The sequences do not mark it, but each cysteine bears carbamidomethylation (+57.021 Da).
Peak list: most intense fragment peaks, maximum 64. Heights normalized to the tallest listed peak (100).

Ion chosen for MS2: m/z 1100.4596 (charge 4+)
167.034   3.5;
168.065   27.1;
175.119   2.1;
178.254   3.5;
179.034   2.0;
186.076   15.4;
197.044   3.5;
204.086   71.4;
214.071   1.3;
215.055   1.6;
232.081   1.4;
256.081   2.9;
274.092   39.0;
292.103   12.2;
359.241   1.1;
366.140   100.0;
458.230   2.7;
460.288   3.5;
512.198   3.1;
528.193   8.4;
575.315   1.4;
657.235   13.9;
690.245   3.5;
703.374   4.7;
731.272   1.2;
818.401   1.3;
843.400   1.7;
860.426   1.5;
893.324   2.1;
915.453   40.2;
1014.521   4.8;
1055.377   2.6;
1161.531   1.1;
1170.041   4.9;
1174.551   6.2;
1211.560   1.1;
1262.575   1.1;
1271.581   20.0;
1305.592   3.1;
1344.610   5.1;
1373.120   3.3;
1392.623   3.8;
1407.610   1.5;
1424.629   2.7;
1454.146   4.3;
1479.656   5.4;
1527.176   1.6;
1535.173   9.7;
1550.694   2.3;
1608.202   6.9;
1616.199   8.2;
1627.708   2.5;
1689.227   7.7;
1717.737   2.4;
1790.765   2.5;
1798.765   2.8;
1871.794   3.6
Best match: GLTFQQN(HexNAc4Hex5Fuc1NeuAc1)ASSMCVPDQDTAIR (90%)
Mods: an N-glycan of composition HexNAc4Hex5Fuc1NeuAc1 on N7 | Chemical formula: C175H284N34O92S2 | Monoisotopic mass: 4397.8031 Da | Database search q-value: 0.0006 | Stretches of unproven order: G1-N7, A19-I20
Labelled peaks: [(366.140, "HexHexNAc oxonium"), (204.086, "HexNAc oxonium"), (915.453, "y8"), (274.092, "NeuAc-H2O oxonium"), (168.065, "HexNAc-2H2O oxonium"), (1271.581, "Y1^2+"), (186.076, "HexNAc-H2O oxonium"), (657.235, "HexHexNAcNeuAc oxonium"), (292.103, "NeuAc oxonium"), (1535.173, "Y4^2+"), (528.193, "Hex2HexNAc oxonium"), (1616.199, "Y5^2+"), (1174.551, "y10"), (1479.656, "y13"), (1344.610, "Y1+Fuc^2+"), (1170.041, "Y0^2+"), (1014.521, "y9"), (703.374, "y6"), (1454.146, "Y3^2+"), (1392.623, "y12"), (460.288, "y4"), (1373.120, "Y2^2+"), (512.198, "HexHexNAcFuc oxonium"), (1305.592, "y11"), (458.230, "y8^2+"), (1424.629, "b13"), (1550.694, "y14"), (175.119, "y1"), (843.400, "b8-17"), (860.426, "b8"), (1407.610, "b13-17"), (575.315, "y5"), (818.401, "y7"), (359.241, "y3")]

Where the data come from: Sample source (organism): Homo sapiens. Recorded for this sample: material: blood plasma IgG; clinical group: healthy control. The peptides come from proteins digested with trypsin. Spectra were recorded on Orbitrap Fusion Lumos using HCD fragmentation.